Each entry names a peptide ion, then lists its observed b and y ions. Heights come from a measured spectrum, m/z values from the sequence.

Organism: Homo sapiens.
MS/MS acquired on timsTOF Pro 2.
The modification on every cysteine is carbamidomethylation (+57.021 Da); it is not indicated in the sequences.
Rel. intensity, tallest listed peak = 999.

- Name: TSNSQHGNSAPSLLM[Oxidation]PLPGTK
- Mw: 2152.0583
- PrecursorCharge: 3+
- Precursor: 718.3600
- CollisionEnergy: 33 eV
m/z (Th)	height	Annotation
306.689	649	y6++
402.235	999	y4
436.749	438	y8++
457.192	414	b9++
492.710	574	b10++
584.753	307	b12++
585.334	684	y11++
612.372	494	y6
620.852	320	y12++
641.295	88	b13++
697.837	350	b14++
712.301	337	b7
759.407	240	y7
771.354	523	b15++
819.881	214	b16++
826.344	486	b8
872.491	379	y8
876.423	617	b17++
913.376	195	b9
984.413	419	b10
985.575	246	y9
1072.607	163	y10
1168.498	184	b12
1169.660	232	y11
1281.582	283	b13
1394.666	211	b14
END

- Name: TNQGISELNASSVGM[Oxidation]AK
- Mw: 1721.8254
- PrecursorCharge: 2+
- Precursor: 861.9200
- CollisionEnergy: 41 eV
m/z (Th)	height	Annotation
216.098	712	b2
344.156	587	b3
401.178	504	b4
422.207	504	y4
514.262	398	b5
521.275	999	y5
601.294	754	b6
608.307	754	y6
695.339	490	y7
730.337	564	b7
766.376	527	y8
843.421	370	b8
880.419	564	y9
957.464	264	b9
993.503	426	y10
1028.501	430	b10
1122.546	689	y11
1209.578	472	y12
1379.683	361	y14
1507.742	166	y15
END

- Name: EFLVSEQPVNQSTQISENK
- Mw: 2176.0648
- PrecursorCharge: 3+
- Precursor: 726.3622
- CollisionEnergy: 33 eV
m/z (Th)	height	Annotation
261.156	399	y2
277.118	710	b2
390.198	450	y3
390.202	746	b3
410.214	736	y7++
477.230	772	y4
489.271	472	b4
517.759	578	y9++
574.781	600	y10++
576.303	362	b5
590.314	256	y5
672.841	999	y12++
705.345	260	b6
718.373	472	y6
736.871	633	y13++
819.421	443	y7
833.404	560	b7
844.908	443	y15++
894.442	666	y16++
906.453	483	y8
930.457	443	b8
1029.525	318	b9
1034.511	168	y9
1143.568	307	b10
1148.554	274	y10
1344.675	84	y12
END

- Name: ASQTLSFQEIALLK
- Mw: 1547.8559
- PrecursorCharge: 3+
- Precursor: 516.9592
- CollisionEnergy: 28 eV
m/z (Th)	height	Annotation
260.197	720	y2
373.281	988	y3
444.318	793	y4
501.267	859	b5
557.402	698	y5
581.348	999	y10++
588.299	759	b6
686.445	787	y6
814.503	714	y7
1048.604	592	y9
1161.688	279	y10
END

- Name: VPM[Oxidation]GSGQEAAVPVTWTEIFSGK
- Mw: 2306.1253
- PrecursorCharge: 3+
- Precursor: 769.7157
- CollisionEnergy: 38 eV
m/z (Th)	height	Annotation
344.164	354	b3
438.235	312	y4
488.217	248	b5
551.319	182	y5
632.832	999	y11++
673.297	204	b7
680.361	299	y6
682.366	426	y12++
781.409	188	y7
802.340	396	b8
873.377	336	b9
944.414	505	b10
967.488	219	y8
1043.483	248	b11
1068.536	240	y9
1167.604	386	y10
1264.657	465	y11
1363.726	455	y12
END

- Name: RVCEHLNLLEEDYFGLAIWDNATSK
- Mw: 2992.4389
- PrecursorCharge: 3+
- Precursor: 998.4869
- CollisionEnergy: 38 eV
m/z (Th)	height	Annotation
511.764	614	b8++
568.306	593	b9++
632.827	558	b10++
635.299	437	y6
697.348	212	b11++
754.862	610	b12++
795.393	177	b6
821.379	649	y7
836.393	999	b13++
909.436	380	b7
909.928	346	b14++
934.463	424	y8
994.980	528	b16++
1005.500	320	y9
1022.520	566	b8
1030.499	554	b17++
1087.041	346	b18++
1118.584	376	y10
1135.604	251	b9
1264.647	380	b10
END

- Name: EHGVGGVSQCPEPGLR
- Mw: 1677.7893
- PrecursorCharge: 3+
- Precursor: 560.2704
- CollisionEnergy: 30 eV
m/z (Th)	height	Annotation
318.659	309	b7++
324.130	165	b3
334.690	305	y6++
345.224	324	y3
423.199	250	b4
442.277	511	y4
478.735	211	y8++
480.220	166	b5
506.219	295	b10++
537.242	531	b6
571.320	369	y5
636.310	999	b7
668.373	850	y6
723.342	236	b8
828.403	415	y7
851.401	329	b9
956.462	139	y8
1011.431	86	b10
1043.494	91	y9
1237.527	70	b12
END

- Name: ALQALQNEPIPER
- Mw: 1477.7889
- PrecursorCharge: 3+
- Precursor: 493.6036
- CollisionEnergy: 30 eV
m/z (Th)	height	Annotation
304.162	224	y2
313.187	270	b3
384.224	471	b4
401.214	568	y3
497.308	489	b5
514.298	214	y4
611.351	999	y5
625.367	240	b6
704.383	82	y12++
739.410	203	b7
740.394	228	y6
854.437	170	y7
868.452	88	b8
982.495	180	y8
END

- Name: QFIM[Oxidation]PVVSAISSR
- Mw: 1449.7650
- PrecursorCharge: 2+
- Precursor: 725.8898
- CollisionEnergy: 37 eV
m/z (Th)	height	Annotation
349.183	590	y3
389.218	386	b3
462.267	437	y4
533.304	525	y5
536.254	999	b4
620.336	534	y6
719.405	850	y7
732.375	990	b6
818.473	390	y8
915.526	270	y9
1062.561	344	y10
1175.645	237	y11
END

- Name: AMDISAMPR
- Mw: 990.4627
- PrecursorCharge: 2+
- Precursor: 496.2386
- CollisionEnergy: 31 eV
m/z (Th)	height	Annotation
272.172	208	y2
318.112	707	b3
403.212	129	y3
474.249	179	y4
518.228	94	b5
561.281	999	y5
589.265	157	b6
674.365	670	y6
789.392	397	y7
920.433	43	y8
END

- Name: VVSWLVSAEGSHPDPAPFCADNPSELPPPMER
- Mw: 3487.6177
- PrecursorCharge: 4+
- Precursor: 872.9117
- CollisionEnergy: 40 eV
m/z (Th)	height	Annotation
363.684	660	y6++
472.255	560	b4
532.255	385	y4
585.340	639	b5
629.308	521	y5
633.811	214	y11++
684.408	335	b6
726.360	999	y6
816.904	500	b16++
839.444	492	y7
865.431	731	b17++
938.965	549	b18++
968.487	342	y8
1028.541	314	b10
1055.519	496	y9
1070.477	189	y19++
1152.572	507	y10
1169.034	500	b22++
1266.615	103	y11
END